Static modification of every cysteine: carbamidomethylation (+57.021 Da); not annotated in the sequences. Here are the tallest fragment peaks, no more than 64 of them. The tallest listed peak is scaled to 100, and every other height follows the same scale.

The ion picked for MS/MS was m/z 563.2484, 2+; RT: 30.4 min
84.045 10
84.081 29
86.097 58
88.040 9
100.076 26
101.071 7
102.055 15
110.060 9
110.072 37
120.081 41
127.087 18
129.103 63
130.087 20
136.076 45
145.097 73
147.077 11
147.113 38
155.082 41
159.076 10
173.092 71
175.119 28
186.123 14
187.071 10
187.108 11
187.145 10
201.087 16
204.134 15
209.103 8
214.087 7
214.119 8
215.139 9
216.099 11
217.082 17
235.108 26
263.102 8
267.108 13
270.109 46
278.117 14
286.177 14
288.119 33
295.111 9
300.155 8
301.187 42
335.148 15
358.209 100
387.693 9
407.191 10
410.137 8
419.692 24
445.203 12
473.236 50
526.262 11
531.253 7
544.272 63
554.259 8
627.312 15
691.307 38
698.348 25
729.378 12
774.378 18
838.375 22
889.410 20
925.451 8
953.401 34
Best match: ATDFM[Oxidation]AN[Deamidated]GPGK (secure)
Calculated monoisotopic mass: 1124.4808 Da; Bond coverage: 9 of 10; From protein: Isocitrate dehydrogenase [NADP] (Esi_0048_0101, D7G2Q2); Protein positions: 183-193; Species: Ectocarpus siliculosus; Precursor neutral mass: 1124.482 Da
Ion assignments: {"358.209": "y4", "145.097": "a2", "173.092": "b2", "544.272": "y6", "129.103": "y1-H2O", "473.236": "y5", "270.109": "b3-H2O", "301.187": "y3", "155.082": "b2-H2O", "120.081": "Imm-F", "691.307": "y7", "147.113": "y1", "953.401": "y9", "288.119": "b3", "84.081": "Imm-K-NH3", "235.108": "internal-DF-CO", "419.692": "y8²⁺", "838.375": "y8", "889.410": "y9-CH4SO", "130.087": "y1-NH3", "774.378": "y8-CH4SO", "217.082": "internal-TD", "204.134": "y2", "627.312": "y7-CH4SO", "186.123": "y2-H2O", "187.108": "y2-NH3", "187.071": "internal-AN[Deamidated]", "159.076": "internal-AN[Deamidated]-CO", "387.693": "y8-CH4SO²⁺", "88.040": "Imm-D", "295.111": "internal-FM[Oxidation]", "263.102": "internal-DF", "410.137": "internal-DFM[Oxidation]"}

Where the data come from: Sample from Ectocarpus siliculosus. The sample: strain: Ec32; material: histones from isolated nuclei; extract: acid-extracted histones, SDS-PAGE gel band, protease digest. Digest: trypsin. Data were collected with HCD fragmentation on Q Exactive HF-X.